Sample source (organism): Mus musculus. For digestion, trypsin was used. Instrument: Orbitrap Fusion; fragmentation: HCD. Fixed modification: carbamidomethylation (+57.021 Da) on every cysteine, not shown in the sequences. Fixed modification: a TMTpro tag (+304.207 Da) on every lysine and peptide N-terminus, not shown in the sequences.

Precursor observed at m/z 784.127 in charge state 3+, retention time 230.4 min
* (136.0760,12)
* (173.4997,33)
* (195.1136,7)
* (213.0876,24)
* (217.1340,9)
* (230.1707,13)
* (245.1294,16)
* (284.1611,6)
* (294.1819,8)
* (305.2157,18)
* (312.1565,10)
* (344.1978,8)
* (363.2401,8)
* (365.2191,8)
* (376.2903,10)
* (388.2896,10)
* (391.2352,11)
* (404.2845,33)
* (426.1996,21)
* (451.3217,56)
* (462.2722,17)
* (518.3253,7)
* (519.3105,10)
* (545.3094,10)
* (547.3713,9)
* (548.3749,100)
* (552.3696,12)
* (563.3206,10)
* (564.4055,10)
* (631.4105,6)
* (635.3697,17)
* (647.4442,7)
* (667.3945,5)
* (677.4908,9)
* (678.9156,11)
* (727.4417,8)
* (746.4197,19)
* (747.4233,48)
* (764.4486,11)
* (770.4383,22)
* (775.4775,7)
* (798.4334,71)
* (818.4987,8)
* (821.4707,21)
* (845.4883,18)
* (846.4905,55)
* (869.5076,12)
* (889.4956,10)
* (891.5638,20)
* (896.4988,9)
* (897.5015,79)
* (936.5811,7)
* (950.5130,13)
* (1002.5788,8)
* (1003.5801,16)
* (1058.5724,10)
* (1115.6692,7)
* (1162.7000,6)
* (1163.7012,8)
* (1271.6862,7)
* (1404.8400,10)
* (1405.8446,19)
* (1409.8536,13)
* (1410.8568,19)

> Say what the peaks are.
  451.3217 y1
  548.3749 y2
  647.4442 y3
  891.5638 y5
  678.9156 y10(2+)
  727.4417 y11(2+)
  404.2845 b1
  635.3697 b4
  798.4334 b5
  897.5015 b6
  376.2903 a1
  770.4383 a5
  869.5076 a6
  294.1819 int. VPP
  344.1978 int. PFV
  365.2191 int. PPVA
  391.2352 int. VPPP
  462.2722 int. PPPVA
  563.3206 int. PPPVAT
  136.0760 Imm-Y
  305.2157 cleaved tag

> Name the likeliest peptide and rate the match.
VSSGYVPPPVATPFVPK
Est. probability: 99%

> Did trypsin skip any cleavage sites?
There are none.